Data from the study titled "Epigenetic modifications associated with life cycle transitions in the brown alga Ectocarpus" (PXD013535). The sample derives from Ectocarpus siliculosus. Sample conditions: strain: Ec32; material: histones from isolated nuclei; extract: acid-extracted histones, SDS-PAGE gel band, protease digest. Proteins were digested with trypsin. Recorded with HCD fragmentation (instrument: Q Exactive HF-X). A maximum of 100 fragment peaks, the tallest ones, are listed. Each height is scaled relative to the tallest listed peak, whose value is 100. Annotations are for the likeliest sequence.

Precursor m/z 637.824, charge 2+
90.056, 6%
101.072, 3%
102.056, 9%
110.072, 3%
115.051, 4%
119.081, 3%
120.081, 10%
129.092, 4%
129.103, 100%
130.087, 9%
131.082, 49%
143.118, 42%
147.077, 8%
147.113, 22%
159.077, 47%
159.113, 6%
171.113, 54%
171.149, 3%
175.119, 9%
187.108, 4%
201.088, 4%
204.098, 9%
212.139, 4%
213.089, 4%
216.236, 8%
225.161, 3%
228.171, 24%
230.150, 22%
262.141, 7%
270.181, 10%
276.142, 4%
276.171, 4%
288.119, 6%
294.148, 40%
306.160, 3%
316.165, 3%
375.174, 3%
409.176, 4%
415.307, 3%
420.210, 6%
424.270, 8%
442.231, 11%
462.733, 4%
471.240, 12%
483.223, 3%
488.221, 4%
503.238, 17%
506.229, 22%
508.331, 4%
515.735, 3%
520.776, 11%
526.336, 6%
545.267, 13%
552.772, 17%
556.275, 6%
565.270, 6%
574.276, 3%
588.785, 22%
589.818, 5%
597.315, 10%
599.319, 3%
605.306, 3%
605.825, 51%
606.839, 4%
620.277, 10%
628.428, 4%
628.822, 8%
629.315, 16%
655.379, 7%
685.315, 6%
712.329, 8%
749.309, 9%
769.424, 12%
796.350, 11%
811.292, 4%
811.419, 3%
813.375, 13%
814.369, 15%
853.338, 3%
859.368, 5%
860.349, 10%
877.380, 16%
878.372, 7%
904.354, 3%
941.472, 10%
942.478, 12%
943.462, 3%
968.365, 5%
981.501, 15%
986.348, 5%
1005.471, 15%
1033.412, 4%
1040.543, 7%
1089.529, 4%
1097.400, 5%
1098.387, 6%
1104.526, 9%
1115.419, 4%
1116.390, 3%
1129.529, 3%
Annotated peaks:
* 147.113 = y1
* 294.148 = y2
* 409.176 = y3
* 506.229 = y4
* 620.277 = y5
* 749.309 = y6
* 877.380 = y7
* 1005.471 = y8
* 503.238 = y8^2
* 1104.526 = y9
* 552.772 = y9^2
* 171.113 = b2
* 270.181 = b3
* 526.336 = b5
* 655.379 = b6
* 769.424 = b7
* 981.501 = b9
* 129.103 = y1-18
* 130.087 = y1-17
* 230.150 = y2-64
* 442.231 = y4-64
* 488.221 = y4-18
* 556.275 = y5-64
* 685.315 = y6-64
* 813.375 = y7-64
* 859.368 = y7-18
* 860.349 = y7-17
* 941.472 = y8-64
* 471.240 = y8-64^2
* 1040.543 = y9-64
* 520.776 = y9-64^2
* 508.331 = b5-18
* 143.118 = a2
* 605.825 = precursor-64^2
* 628.822 = precursor-18^2
* 629.315 = precursor-17^2
* 101.072 = imm(Q)
* 102.056 = imm(E)
* 942.478 = y8-64 13C
Leading candidate: AVVKQENPDM(+15.99)K
Conf.: almost certain
Modified residues: oxidation on M10; Elemental formula: C53H91N15O19S; Share of listed intensity explained: 60%; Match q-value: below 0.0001; Species: Ectocarpus siliculosus; Order not fixed by the main ion series: A1-V2